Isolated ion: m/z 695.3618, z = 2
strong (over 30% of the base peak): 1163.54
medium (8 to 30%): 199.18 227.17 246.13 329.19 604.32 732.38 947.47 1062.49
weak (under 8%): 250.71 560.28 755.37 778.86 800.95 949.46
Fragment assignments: y3 +GPR = 329.19; y5 +FQ = 604.32; y6 +Q = 732.38; y8 +NT = 947.47; y9 +D = 1062.49; y10 +T = 1163.54; b2 +IL = 227.17; a2 = 199.18
Hits: {"ILTDNTQFQGPR": "99%"}
Modifications: none; Calculated mass: 1388.7048 Da; Precursor error: +3.0 ppm; Matched intensity: 84%; Bond coverage: 6 of 11; Precursor neutral mass: 1388.709 Da; Order not shown by the fragments: N5-T6, F8-Q9, G10-R12

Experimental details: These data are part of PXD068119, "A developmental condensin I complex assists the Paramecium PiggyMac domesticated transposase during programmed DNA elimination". Species of origin: Paramecium tetraurelia. The study asks how the Paramecium PiggyMac (Pgm) domesticated transposase and its PgmL partners are targeted during programmed DNA elimination. Proximity labelling proteomes of Pgm and PgmL4a revealed condensin I subunits, and immunoprecipitations of a developmental condensin tested its physical links to the cleavage machinery. The protein sample was treated with trypsin for digestion. Run on timsTOF Pro 2.